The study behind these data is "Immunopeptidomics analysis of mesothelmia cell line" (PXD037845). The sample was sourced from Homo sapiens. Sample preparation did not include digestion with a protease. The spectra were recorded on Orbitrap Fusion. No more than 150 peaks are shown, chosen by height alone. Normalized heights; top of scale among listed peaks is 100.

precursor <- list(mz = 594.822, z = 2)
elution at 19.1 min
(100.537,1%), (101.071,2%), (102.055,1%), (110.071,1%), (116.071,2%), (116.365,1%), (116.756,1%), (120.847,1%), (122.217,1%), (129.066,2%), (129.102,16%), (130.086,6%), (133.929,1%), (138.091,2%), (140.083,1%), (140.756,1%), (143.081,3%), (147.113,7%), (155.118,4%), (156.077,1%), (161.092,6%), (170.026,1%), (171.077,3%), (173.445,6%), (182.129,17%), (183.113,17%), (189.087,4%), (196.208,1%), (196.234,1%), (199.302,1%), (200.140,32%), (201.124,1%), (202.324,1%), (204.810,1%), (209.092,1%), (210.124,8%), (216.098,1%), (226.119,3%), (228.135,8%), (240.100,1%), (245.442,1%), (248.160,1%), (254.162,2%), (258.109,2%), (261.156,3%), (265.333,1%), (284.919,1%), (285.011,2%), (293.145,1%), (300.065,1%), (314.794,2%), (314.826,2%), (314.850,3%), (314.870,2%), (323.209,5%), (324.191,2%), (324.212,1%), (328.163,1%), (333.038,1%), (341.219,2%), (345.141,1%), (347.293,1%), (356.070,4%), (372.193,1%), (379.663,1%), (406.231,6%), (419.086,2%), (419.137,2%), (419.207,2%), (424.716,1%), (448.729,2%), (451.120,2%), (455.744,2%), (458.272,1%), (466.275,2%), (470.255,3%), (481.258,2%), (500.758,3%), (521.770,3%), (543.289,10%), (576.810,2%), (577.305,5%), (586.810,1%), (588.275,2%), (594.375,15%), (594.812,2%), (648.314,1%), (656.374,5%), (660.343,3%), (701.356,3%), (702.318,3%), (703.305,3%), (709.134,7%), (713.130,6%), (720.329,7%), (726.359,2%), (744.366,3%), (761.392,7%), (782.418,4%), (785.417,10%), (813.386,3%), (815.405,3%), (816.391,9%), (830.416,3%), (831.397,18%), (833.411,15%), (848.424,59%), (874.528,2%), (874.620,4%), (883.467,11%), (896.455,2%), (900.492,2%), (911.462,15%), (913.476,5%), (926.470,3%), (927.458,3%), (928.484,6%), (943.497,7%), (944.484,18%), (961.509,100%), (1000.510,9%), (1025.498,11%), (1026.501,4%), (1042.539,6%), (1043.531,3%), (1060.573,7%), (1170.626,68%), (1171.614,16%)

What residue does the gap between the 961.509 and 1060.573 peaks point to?
The gap comes to 99.064. The residue that fits is valine (V), residue mass 99.068.

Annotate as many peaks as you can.
147.113 y1 +K, 261.156 y2 +N, 660.343 y5 +RNE, 761.392 y6 +T, 848.424 y7 +S, 424.716 y7^2+, 961.509 y8 +L, 481.258 y8^2+, 1060.573 y9 +V, 228.135 b2 +QV, 341.219 b3 +L, 928.484 b8, 1042.539 b9 +N, 521.770 b9^2+, 129.102 y1-H2O, 130.086 y1-NH3, 372.193 y3-H2O, 744.366 y6-NH3, 830.416 y7-H2O, 831.397 y7-NH3, 943.497 y8-H2O, 944.484 y8-NH3, 210.124 b2-H2O, 323.209 b3-H2O, 324.191 b3-NH3, 782.418 b7-NH3, 911.462 b8-NH3, 455.744 b8-H2O^2+, 1025.498 b9-NH3, 101.071 a1, 200.140 a2, 900.492 a8, 183.113 internal LS-H2O, 201.124 internal LS, 458.272 internal LSTR, 102.055 imm E, 324.212 b3-H2O isotope, 1026.501 b9-NH3 isotope

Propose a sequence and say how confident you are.
QVLSTRNENK
Confidence: 0.99
Next best: nothing close
Likely interfering peptide: STSQEIHSATK [z=2] - 189.087 b2, 248.160 y2, 406.231 y4, 543.289 y5, 656.374 y6, 785.417 y7, 913.476 y8, 1000.510 y9